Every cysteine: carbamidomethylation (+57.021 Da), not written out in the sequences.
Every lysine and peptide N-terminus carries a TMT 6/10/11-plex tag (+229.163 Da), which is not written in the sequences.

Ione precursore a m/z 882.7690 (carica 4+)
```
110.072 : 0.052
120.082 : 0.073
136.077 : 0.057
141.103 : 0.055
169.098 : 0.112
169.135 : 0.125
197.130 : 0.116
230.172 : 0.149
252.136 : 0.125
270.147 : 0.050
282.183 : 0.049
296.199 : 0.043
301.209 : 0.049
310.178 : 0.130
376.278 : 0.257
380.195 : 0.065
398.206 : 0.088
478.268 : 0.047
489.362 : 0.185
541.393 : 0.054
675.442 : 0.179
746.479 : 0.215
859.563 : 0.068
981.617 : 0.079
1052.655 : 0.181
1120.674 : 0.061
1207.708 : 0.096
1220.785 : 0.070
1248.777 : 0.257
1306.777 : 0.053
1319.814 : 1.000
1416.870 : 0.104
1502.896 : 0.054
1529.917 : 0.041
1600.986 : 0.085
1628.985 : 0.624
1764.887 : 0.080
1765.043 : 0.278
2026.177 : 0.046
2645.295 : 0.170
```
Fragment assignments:
376.278: y1 +K
489.362: y2 +L
675.442: y3 +W
746.479: y4 +A
859.563: y5 +I
1120.674: y8 +GGF
1207.708: y9 +S
1306.777: y10 +V
1502.896: y12 +PV
301.209: b1 +A
981.617: b5
1052.655: b6 +A
1248.777: b8 +PV
1319.814: b9 +A
1416.870: b10 +P
1529.917: b11 +P[Oxidation]
1628.985: b12 +V
2026.177: b16
1220.785: a8
1600.986: a12
141.103: internal AP-CO
169.098: internal AP
169.135: internal PV-CO
197.130: internal PV
252.136: internal PAT-H2O
270.147: internal PAT
296.199: internal PVV
310.178: internal PP[Oxidation]V
398.206: internal PATQ
478.268: internal PVAPP[Oxidation]
120.082: imm(F)
230.172: cleaved tag
Match: APKPEAPVAPP[Oxidation]VPATQPVVSGGFIAWLK
Conf.: 75%
Could also be: APKPEAPVAP[Oxidation]PVPATQPVVSGGFIAWLK 10%
The doubt is over which residue is modified.
From protein: Ribonuclease E (cafA2, Q0K8K8); Protein positions: 551-578; Species: Cupriavidus necator; Precursor neutral mass: 3527.047 Da

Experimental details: organism=Cupriavidus necator H16. Conditions of this sample: strain: H16; material: cells. Protease for the digest: trypsin. Instrument: Q Exactive. Charge deconvolution was applied to those fragments whose charge was readable.